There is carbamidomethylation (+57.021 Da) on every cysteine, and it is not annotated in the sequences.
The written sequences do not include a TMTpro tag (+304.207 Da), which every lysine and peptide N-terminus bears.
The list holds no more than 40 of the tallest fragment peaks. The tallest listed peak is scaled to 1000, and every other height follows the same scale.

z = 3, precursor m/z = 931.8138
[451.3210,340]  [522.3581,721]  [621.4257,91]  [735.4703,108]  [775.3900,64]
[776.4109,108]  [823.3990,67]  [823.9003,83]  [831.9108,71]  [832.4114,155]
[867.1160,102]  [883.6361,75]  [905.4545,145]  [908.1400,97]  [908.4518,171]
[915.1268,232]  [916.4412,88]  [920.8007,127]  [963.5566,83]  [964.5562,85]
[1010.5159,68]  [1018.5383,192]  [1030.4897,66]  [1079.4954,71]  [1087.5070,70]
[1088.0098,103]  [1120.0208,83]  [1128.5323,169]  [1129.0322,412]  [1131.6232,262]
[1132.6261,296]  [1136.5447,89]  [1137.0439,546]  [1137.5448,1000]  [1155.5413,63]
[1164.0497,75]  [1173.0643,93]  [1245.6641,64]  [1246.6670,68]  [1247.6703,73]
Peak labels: {"y1 +K": 451.32, "y2 +A": 522.36, "y3 +V": 621.43, "y4 +N": 735.47, "y6 +NN": 963.56, "y12(2+)": 831.91, "b4": 776.41, "b5 +E": 905.45, "b6 +I": 1018.54, "b7 +I": 1131.62, "b8 +N": 1245.66, "y12-NH3(2+)": 823.40, "y12-NH3(2+) M+1": 823.90, "y6 M+1": 964.56, "b7 M+1": 1132.63, "b8 M+1": 1246.67, "b8 M+2": 1247.67}
Top candidate: EENVEIINNNNNENNNVAK - 99%
Modified residues: only the fixed ones
Molecular formula: C103[13C]14H191N31[15N]4O43
Theoretical neutral mass: 2792.4186 Da
Cleavages seen: 10 of 18
Observed mass: 2792.420 Da

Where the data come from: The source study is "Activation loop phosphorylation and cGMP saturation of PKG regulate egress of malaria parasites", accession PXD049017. Sample species: Plasmodium falciparum 3D7. The sample: strain: 3D7; material: schizonts; treatment: compound 2 for 2 h then washout for 15 min; extract: phosphopeptides (SMOAC TiO2 and Fe-NTA), high pH reversed-phase fraction; tmt mix: PKG-GFP control, pkg T695A and pkg T695E lines (rapamycin treated), 3 biological x 2 technical replicates; fraction: 4. Digest: trypsin. Instrument and fragmentation method: Orbitrap Eclipse, CID.